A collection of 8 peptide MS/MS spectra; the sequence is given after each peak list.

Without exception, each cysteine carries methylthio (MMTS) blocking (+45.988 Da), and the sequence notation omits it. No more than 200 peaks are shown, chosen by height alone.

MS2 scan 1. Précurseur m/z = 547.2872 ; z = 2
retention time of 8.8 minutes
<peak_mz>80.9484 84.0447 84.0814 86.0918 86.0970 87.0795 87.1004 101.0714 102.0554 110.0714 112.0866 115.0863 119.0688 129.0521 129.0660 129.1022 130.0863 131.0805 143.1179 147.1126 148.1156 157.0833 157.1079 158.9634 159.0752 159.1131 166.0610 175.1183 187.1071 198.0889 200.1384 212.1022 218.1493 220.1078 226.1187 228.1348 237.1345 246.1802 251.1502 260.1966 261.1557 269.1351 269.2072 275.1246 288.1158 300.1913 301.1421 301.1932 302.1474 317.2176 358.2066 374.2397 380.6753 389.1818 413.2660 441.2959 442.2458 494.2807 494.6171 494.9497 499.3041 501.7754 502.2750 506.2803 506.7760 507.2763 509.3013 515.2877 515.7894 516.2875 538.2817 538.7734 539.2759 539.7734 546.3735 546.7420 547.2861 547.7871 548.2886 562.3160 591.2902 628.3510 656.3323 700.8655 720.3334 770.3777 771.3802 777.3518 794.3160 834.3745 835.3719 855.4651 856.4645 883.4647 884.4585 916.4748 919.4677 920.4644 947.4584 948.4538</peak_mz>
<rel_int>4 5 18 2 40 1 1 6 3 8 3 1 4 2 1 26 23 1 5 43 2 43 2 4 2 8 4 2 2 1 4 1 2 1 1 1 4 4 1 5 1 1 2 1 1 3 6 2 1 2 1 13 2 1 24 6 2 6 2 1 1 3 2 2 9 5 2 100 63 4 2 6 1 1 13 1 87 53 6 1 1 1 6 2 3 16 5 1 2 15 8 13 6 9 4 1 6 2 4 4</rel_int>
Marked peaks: {"147.1126": "y_1 +K", "260.1966": "y_2 +I", "317.2176": "y_3 +G", "374.2397": "y_4 +G", "591.2902": "b_5", "720.3334": "b_6 +E", "777.3518": "b_7 +G", "389.1818": "b_7++", "834.3745": "b_8 +G", "947.4584": "b_9 +I", "129.1022": "y_1-H2O", "130.0863": "y_1-NH3", "300.1913": "y_3-NH3", "656.3323": "b_6-CH4SO", "770.3777": "b_8-CH4SO", "883.4647": "b_9-CH4SO", "919.4677": "a_9", "515.2877": "precursor-CH4SO++", "538.2817": "precursor-H2O++", "538.7734": "precursor-NH3++", "547.2861": "precursor++", "228.1348": "int GGI", "288.1158": "int TEG", "84.0447": "Imm-E-H2O", "84.0814": "Imm-K-NH3", "86.0970": "Imm-L/I", "102.0554": "Imm-E", "112.0866": "Imm-R-NH3", "87.1004": "Imm-L/I iso1", "148.1156": "y_1 iso1", "515.7894": "precursor-CH4SO++ iso1", "516.2875": "precursor-CH4SO++ iso2", "539.2759": "precursor-NH3++ iso1", "539.7734": "precursor-NH3++ iso2", "547.7871": "precursor++ iso1", "548.2886": "precursor++ iso2", "771.3802": "b_8-CH4SO iso1", "835.3719": "b_8 iso1", "920.4644": "a_9 iso1", "948.4538": "b_9 iso1"}
Suggested sequence: RM[Oxidation]SVTEGGIK
ID confidence: very high, 99%

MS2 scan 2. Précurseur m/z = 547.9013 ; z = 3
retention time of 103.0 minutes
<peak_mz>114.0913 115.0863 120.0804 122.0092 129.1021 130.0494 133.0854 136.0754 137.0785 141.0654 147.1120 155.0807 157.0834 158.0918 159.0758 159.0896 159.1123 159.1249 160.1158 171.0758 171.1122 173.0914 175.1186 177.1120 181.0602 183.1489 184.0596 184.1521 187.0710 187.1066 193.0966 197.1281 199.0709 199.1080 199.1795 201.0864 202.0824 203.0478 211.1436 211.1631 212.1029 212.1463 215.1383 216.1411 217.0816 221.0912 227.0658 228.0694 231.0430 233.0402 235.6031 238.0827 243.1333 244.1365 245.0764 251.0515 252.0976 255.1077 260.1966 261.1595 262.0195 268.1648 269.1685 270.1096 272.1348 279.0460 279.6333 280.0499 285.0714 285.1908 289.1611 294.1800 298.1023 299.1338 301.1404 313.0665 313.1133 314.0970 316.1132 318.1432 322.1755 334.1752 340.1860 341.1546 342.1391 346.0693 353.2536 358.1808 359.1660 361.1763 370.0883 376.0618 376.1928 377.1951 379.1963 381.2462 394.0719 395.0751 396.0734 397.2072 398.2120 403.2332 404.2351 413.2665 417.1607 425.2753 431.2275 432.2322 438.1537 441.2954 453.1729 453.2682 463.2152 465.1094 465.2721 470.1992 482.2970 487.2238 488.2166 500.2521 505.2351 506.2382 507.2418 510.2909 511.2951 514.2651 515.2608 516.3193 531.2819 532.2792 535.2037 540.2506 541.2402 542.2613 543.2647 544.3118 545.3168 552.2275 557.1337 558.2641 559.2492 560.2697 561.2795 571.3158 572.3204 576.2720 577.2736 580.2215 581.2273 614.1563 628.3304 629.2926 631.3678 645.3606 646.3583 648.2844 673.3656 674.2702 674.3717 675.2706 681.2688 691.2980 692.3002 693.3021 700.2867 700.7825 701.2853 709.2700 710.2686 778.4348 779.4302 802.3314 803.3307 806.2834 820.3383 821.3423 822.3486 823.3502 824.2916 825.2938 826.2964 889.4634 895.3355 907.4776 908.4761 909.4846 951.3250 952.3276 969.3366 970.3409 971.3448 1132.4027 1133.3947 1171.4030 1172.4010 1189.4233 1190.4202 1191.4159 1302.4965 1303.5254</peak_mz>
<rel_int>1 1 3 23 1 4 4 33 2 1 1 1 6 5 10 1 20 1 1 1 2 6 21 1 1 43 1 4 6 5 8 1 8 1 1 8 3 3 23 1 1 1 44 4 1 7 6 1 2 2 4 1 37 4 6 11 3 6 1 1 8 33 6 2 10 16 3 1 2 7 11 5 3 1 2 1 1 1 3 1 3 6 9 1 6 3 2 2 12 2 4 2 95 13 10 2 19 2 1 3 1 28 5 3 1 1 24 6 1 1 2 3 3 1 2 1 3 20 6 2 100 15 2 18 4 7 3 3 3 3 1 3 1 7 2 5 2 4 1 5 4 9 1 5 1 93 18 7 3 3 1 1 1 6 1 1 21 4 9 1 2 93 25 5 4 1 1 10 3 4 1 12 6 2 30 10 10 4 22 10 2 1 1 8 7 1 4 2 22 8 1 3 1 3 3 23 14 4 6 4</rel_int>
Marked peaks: {"175.1186": "y_1 +R", "289.1611": "y_2 +N", "376.1928": "y_3 +S", "505.2351": "y_4 +E", "576.2720": "y_5 +A", "691.2980": "y_6 +D", "820.3383": "y_7 +E", "969.3366": "y_8 +C", "1132.4027": "y_9 +Y", "1189.4233": "y_10 +G", "1302.4965": "y_11 +L", "700.2867": "y_12++ +P", "243.1333": "b_2 +IE", "340.1860": "b_3 +P", "453.2682": "b_4 +L", "510.2909": "b_5 +G", "822.3486": "b_7 +YC", "158.0918": "y_1-NH3", "272.1348": "y_2-NH3", "358.1808": "y_3-H2O", "359.1660": "y_3-NH3", "487.2238": "y_4-H2O", "558.2641": "y_5-H2O", "559.2492": "y_5-NH3", "279.6333": "y_5-H2O++", "674.2702": "y_6-NH3", "802.3314": "y_7-H2O", "951.3250": "y_8-H2O", "1171.4030": "y_10-H2O", "1172.4010": "y_10-NH3", "322.1755": "b_3-H2O", "215.1383": "a_2", "425.2753": "a_4", "482.2970": "a_5", "821.3423": "precursor++", "159.0758": "int DA-CO", "171.1122": "int LG", "173.0914": "int AE-CO", "183.1489": "int PL-CO", "187.0710": "int DA", "193.0966": "int GY-CO", "199.0709": "int ES-H2O", "201.0864": "int AE", "202.0824": "int SN", "211.1436": "int PL", "217.0816": "int ES", "221.0912": "int GY", "227.0658": "int ED-H2O", "245.0764": "int ED", "251.0515": "int CE-CO", "268.1648": "int PLG", "279.0460": "int CE", "285.0714": "int YC-CO", "298.1023": "int EDA-H2O", "313.0665": "int YC", "316.1132": "int EDA", "334.1752": "int LGY", "370.0883": "int GYC", "376.0618": "int CED-H2O", "394.0719": "int CED", "397.2072": "int EPLG", "431.2275": "int PLGY", "465.1094": "int CEDA", "557.1337": "int YCED", "580.2215": "int PLGYC", "709.2700": "int PLGYCE", "136.0754": "Imm-Y", "137.0785": "Imm-Y iso1", "184.1521": "int PL-CO iso1", "212.1463": "int PL iso1", "216.1411": "a_2 iso1", "228.0694": "int ED-H2O iso1", "244.1365": "b_2 iso1", "269.1685": "int PLG iso1", "280.0499": "int CE iso1", "377.1951": "y_3 iso1", "395.0751": "int CED iso1", "398.2120": "int EPLG iso1", "432.2322": "int PLGY iso1", "506.2382": "y_4 iso1", "507.2418": "y_4 iso2", "511.2951": "b_5 iso1", "577.2736": "y_5 iso1", "581.2273": "int PLGYC iso1", "675.2706": "y_6-NH3 iso1", "692.3002": "y_6 iso1", "693.3021": "y_6 iso2", "700.7825": "y_12++ iso1", "701.2853": "y_12++ iso2", "710.2686": "int PLGYCE iso1", "803.3307": "y_7-H2O iso1", "823.3502": "b_7 iso1", "952.3276": "y_8-H2O iso1", "970.3409": "y_8 iso1", "971.3448": "y_8 iso2", "1190.4202": "y_10 iso1", "1191.4159": "y_10 iso2"}
Suggested sequence: IEPLGYCEDAESNR
ID confidence: very high, 99%

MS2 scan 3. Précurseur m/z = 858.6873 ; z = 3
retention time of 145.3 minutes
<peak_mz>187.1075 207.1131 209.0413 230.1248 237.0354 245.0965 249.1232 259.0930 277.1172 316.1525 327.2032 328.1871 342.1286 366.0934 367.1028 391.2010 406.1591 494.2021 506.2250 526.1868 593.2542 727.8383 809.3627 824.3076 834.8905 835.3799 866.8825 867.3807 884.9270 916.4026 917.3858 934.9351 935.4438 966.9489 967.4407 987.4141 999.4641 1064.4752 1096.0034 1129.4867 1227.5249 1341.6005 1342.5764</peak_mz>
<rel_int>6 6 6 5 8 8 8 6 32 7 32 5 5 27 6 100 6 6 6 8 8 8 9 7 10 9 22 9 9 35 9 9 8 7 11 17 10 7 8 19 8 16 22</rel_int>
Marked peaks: {"391.2010": "y_3 +PM[Oxidation]K", "506.2250": "y_4 +D", "593.2542": "y_5 +S", "987.4141": "y_9", "494.2021": "y_9++", "1129.4867": "y_11 +AA", "809.3627": "y_15++", "866.8825": "y_16++ +D", "916.4026": "y_17++ +V", "966.9489": "y_18++ +T", "237.0354": "b_2 +CS", "277.1172": "y_2-NH3", "327.2032": "y_3-CH4SO", "934.9351": "y_18-CH4SO++", "366.0934": "b_3-H2O", "824.3076": "b_7-H2O", "209.0413": "a_2", "245.0965": "int PM[Oxidation]", "259.0930": "int EE", "328.1871": "int DVL", "406.1591": "int FEE", "867.3807": "y_16++ iso1", "935.4438": "y_18-CH4SO++ iso1"}
Suggested sequence: CSFEETVDVLM[Oxidation]EAAAHGESDPM[Oxidation]K
ID confidence: high, 90%

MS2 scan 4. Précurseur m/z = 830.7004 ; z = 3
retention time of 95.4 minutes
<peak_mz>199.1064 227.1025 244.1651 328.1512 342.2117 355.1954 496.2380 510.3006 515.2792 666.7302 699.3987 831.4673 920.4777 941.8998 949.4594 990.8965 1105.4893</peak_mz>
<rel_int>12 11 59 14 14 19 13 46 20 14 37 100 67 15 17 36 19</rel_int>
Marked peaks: {"244.1651": "y_2 +PK", "515.2792": "y_5 +AAE", "699.3987": "y_7 +AL", "1105.4893": "y_10 +CEQ", "990.8965": "y_17++", "342.2117": "b_4", "510.3006": "b_6 +PA", "355.1954": "y_3-H2O", "199.1064": "int PE-CO", "227.1025": "int PE"}
Suggested sequence: KAAAPAPEEEM[Oxidation]DECEQALAAEPK
ID confidence: high, 90%

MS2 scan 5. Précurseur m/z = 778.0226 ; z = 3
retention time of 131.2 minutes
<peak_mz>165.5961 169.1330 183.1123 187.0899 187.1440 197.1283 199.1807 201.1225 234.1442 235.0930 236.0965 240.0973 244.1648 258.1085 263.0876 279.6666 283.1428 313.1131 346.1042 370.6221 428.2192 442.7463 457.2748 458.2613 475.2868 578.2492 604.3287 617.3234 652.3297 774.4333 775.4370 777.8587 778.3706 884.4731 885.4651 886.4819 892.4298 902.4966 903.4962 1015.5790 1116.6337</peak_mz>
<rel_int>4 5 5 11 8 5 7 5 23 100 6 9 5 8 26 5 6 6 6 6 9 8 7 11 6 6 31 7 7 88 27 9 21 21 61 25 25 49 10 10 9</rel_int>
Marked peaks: {"234.1442": "y_2 +SK", "475.2868": "y_4 +QI", "604.3287": "y_5 +E", "774.4333": "y_7 +GI", "902.4966": "y_8 +Q", "1015.5790": "y_9 +L", "1116.6337": "y_10 +T", "263.0876": "b_2 +CI", "457.2748": "y_4-H2O", "458.2613": "y_4-NH3", "885.4651": "y_8-NH3", "442.7463": "y_8-H2O++", "235.0930": "a_2", "183.1123": "int IS-H2O", "201.1225": "int IS", "240.0973": "int EQ-H2O", "258.1085": "int EQ", "236.0965": "a_2 iso1", "775.4370": "y_7 iso1", "903.4962": "y_8 iso1"}
Suggested sequence: CIESNM[Oxidation]LTDM[Oxidation]TLQGIEQISK
ID confidence: high, 90%

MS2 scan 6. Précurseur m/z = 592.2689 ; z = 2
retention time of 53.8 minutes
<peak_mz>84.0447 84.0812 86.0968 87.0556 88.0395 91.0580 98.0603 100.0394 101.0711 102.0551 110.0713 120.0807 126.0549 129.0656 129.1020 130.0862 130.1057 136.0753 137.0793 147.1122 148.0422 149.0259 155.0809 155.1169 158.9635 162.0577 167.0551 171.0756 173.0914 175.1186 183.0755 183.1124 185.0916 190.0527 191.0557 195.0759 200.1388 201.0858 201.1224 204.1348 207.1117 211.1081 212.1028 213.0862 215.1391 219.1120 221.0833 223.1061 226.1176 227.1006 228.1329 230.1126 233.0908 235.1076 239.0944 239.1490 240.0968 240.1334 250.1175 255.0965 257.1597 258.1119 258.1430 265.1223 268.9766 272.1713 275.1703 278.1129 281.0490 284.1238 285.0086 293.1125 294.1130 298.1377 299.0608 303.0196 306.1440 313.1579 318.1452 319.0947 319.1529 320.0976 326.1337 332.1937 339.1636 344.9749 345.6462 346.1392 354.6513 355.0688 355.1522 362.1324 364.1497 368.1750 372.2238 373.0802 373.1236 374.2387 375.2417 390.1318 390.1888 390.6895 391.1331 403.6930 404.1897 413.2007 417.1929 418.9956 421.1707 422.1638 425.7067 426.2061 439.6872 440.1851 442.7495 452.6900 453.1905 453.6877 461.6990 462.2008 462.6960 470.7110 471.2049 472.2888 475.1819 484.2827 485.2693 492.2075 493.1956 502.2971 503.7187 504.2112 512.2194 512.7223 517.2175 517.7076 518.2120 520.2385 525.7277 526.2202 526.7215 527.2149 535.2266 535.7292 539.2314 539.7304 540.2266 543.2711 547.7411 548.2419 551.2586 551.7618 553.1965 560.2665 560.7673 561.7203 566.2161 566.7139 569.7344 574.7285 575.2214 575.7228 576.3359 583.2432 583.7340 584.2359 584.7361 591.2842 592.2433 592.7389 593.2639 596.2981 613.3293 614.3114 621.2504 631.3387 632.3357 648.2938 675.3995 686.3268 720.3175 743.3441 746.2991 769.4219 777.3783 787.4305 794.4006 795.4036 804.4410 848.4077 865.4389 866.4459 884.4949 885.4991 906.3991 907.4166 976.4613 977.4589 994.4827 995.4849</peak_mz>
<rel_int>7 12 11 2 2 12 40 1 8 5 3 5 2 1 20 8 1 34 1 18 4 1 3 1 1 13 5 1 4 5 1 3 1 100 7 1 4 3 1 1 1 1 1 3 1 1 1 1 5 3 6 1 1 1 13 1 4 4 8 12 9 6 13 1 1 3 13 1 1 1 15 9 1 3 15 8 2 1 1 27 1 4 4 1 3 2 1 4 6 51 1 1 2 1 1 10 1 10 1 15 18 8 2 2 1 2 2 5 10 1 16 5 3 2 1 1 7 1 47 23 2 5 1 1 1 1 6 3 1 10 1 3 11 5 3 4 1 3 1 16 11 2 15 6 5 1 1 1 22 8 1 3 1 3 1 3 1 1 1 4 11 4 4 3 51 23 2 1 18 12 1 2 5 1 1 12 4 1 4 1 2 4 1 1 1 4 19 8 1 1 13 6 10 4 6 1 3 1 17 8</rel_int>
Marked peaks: {"147.1122": "y_1 +K", "275.1703": "y_2 +Q", "374.2387": "y_3 +V", "502.2971": "y_4 +Q", "631.3387": "y_5 +E", "794.4006": "y_6 +Y", "865.4389": "y_7 +A", "994.4827": "y_8 +E", "190.0527": "b_1 +[Acetyl]-M[Oxidation]", "319.0947": "b_2 +E", "390.1318": "b_3 +A", "553.1965": "b_4 +Y", "129.1020": "y_1-H2O", "130.0862": "y_1-NH3", "257.1597": "y_2-H2O", "258.1430": "y_2-NH3", "484.2827": "y_4-H2O", "485.2693": "y_4-NH3", "613.3293": "y_5-H2O", "614.3114": "y_5-NH3", "777.3783": "y_6-NH3", "848.4077": "y_7-NH3", "976.4613": "y_8-H2O", "255.0965": "b_2-CH4SO", "326.1337": "b_3-CH4SO", "746.2991": "b_6-CH4SO", "162.0577": "a_1", "560.2665": "precursor-CH4SO++", "346.1392": "int EAY-H2O", "364.1497": "int EAY", "421.1707": "int YEQ", "492.2075": "int AYEQ", "520.2385": "int YEQV", "84.0447": "Imm-E-H2O", "84.0812": "Imm-K-NH3", "101.0711": "Imm-Q", "102.0551": "Imm-E", "136.0753": "Imm-Y", "130.1057": "y_1-H2O iso1", "137.0793": "Imm-Y iso1", "191.0557": "b_1 iso1", "320.0976": "b_2 iso1", "375.2417": "y_3 iso1", "391.1331": "b_3 iso1", "560.7673": "precursor-CH4SO++ iso1", "795.4036": "y_6 iso1", "866.4459": "y_7 iso1", "977.4589": "y_8-H2O iso1", "995.4849": "y_8 iso1"}
Suggested sequence: [Acetyl]-M[Oxidation]EAYEQVQK
ID confidence: very high, 99%

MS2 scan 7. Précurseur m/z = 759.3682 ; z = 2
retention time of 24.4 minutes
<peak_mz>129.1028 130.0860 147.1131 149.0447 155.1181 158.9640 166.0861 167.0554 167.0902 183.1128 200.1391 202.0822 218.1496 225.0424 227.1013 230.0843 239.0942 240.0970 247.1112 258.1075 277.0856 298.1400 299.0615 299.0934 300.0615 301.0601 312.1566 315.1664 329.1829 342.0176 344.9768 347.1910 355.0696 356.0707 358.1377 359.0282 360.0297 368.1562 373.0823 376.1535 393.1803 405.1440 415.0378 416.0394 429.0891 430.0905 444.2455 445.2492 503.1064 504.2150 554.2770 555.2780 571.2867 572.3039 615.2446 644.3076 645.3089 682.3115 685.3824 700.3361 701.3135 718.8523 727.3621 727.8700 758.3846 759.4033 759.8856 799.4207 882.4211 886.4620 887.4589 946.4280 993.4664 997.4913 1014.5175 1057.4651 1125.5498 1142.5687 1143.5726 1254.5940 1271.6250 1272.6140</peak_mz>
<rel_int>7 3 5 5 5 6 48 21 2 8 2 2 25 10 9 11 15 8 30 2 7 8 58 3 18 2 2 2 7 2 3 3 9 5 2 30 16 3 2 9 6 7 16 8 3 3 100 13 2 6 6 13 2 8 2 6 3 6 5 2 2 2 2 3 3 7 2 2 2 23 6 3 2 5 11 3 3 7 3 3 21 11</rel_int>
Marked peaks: {"147.1131": "y_1 +K", "218.1496": "y_2 +A", "347.1910": "y_3 +E", "444.2455": "y_4 +P", "572.3039": "y_5 +Q", "685.3824": "y_6 +L", "799.4207": "y_7 +N", "886.4620": "y_8 +S", "1014.5175": "y_9 +Q", "1142.5687": "y_10 +Q", "1271.6250": "y_11 +E", "247.1112": "b_2 +VM[Oxidation]", "376.1535": "b_3 +E", "504.2150": "b_4 +Q", "946.4280": "b_8", "129.1028": "y_1-H2O", "130.0860": "y_1-NH3", "200.1391": "y_2-H2O", "329.1829": "y_3-H2O", "555.2780": "y_5-NH3", "997.4913": "y_9-NH3", "1125.5498": "y_10-NH3", "1254.5940": "y_11-NH3", "701.3135": "y_12-NH3++", "183.1128": "b_2-CH4SO", "312.1566": "b_3-CH4SO", "358.1377": "b_3-H2O", "615.2446": "b_5-NH3", "1057.4651": "b_9-NH3", "727.3621": "precursor-CH4SO++", "202.0822": "int SN", "227.1013": "int PE", "240.0970": "int EQ-H2O", "258.1075": "int EQ", "277.0856": "int M[Oxidation]E", "298.1400": "int PEA", "315.1664": "int SNL", "405.1440": "int M[Oxidation]EQ", "445.2492": "y_4 iso1", "727.8700": "precursor-CH4SO++ iso1", "887.4589": "y_8 iso1", "1143.5726": "y_10 iso1"}
Suggested sequence: VM[Oxidation]EQQSNLQPEAK
ID confidence: very high, 99%

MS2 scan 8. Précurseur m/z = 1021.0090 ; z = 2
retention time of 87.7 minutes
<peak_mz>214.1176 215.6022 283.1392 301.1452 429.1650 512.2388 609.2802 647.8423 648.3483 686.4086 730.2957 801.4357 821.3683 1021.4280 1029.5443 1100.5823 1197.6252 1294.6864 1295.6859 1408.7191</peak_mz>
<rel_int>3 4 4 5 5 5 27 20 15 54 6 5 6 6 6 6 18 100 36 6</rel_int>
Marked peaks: {"686.4086": "y_6", "801.4357": "y_7 +D", "1029.5443": "y_9 +EV", "1100.5823": "y_10 +A", "1197.6252": "y_11 +P", "1294.6864": "y_12 +P", "647.8423": "y_12++", "1408.7191": "y_13 +N", "214.1176": "b_2 +VN", "301.1452": "b_3 +S", "283.1392": "b_3-H2O", "730.2957": "b_8-NH3", "648.3483": "y_12++ iso1", "1295.6859": "y_12 iso1"}
Suggested sequence: VNSASSSNPPAEVDPDTILK
ID confidence: high, 90%

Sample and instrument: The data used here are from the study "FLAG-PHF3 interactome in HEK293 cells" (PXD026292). In terms of species, the sample is from Homo sapiens. The study identifies PHF3 as a reader of the phosphorylated RNA polymerase II C-terminal domain and a regulator of transcription and mRNA stability. This dataset maps the PHF3 interactome: FLAG-tagged PHF3 was transiently expressed in HEK293T cells and immunoprecipitated with anti-FLAG beads, with empty-vector immunoprecipitations as controls, across several independent experiments. Experimental condition: strain: HEK293T; material: cells (anti-FLAG immunoprecipitate); time: 48 h after transfection; extract: glycine eluate, trypsin digest. The protein sample was treated with trypsin for digestion. Instrument: Q Exactive, HCD.